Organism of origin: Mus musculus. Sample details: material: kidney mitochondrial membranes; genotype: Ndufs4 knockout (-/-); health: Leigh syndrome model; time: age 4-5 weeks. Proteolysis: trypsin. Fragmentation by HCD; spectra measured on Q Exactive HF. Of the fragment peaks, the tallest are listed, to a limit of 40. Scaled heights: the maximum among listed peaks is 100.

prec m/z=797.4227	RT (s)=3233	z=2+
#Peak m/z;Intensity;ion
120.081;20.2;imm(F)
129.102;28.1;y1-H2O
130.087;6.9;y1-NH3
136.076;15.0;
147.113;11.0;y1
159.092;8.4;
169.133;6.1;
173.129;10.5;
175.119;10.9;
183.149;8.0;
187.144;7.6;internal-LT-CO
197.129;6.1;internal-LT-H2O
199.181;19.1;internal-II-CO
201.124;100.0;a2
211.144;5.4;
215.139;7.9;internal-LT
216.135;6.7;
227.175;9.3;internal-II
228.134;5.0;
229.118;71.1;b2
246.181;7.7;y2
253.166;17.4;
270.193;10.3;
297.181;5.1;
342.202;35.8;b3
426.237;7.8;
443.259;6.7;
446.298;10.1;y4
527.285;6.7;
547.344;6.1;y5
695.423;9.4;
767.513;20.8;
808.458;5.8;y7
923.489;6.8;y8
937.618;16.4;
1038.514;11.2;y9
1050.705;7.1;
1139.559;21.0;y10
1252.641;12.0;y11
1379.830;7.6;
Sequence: DIILTDDNFTSIVK (prob. 0.99)
Theoretical neutral mass: 1592.8298 Da; Error: +0.7 ppm; Share of listed intensity explained: 68%; Bond coverage: 10 of 13; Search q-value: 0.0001; Order not shown by the fragments: D1-I2, N8-F9, S11-I12